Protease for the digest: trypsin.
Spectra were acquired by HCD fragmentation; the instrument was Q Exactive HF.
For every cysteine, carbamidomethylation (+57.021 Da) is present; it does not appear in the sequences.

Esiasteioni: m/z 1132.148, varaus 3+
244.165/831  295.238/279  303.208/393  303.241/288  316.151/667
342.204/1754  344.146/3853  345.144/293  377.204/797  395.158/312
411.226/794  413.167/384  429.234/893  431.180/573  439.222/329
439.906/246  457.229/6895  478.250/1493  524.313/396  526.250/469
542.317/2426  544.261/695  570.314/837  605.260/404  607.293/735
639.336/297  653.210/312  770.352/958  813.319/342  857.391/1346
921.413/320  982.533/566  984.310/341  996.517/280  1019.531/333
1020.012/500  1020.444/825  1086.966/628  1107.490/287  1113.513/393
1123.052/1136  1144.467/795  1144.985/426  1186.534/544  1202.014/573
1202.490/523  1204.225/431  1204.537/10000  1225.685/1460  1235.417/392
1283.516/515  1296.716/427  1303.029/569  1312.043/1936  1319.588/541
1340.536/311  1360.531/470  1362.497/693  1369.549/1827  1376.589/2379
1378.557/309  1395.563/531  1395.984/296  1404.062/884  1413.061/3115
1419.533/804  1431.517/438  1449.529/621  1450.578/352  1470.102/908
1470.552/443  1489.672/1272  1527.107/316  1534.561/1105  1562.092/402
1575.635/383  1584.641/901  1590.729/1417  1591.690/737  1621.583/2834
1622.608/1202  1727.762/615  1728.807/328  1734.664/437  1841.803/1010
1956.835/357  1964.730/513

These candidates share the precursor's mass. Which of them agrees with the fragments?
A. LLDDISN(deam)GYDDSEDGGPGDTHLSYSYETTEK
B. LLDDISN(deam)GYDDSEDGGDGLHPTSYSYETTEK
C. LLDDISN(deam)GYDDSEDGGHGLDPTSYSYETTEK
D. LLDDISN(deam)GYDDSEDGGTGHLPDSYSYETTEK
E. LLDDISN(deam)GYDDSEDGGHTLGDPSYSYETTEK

E
Matches among the b and y ions: 23 for A, 23 for B, 24 for C, 24 for D and 28 for E.

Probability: 0.98
Marked peaks:
mz,ion
1204.537,y10
457.229,b4
344.146,int. LDD
1413.061,y26^2
542.317,a5
1376.589,y12
1312.043,y24^2
1369.549,y25^2
342.204,b3
478.250,y4
1590.729,y14
857.391,y7
1489.672,y13
1841.803,y17
770.352,y6
1584.641,y29^2
429.234,a4
1404.062,y26-H2O^2
570.314,b5
1020.444,y8
377.204,y3
1144.467,b22^2
607.293,y5
316.151,int. DIS
1086.966,y20^2
1727.762,y15
431.180,int. DDIS
1202.014,y22^2
1303.029,y24-H2O^2
1186.534,y10-H2O
1319.588,y11
1283.516,y23^2
1360.531,y25-H2O^2
1575.635,y29-H2O^2
1956.835,y18
1450.578,b27-NH3^2
439.222,b4-H2O
921.413,y17^2
1527.107,y28^2
639.336,b6-H2O
1107.490,b10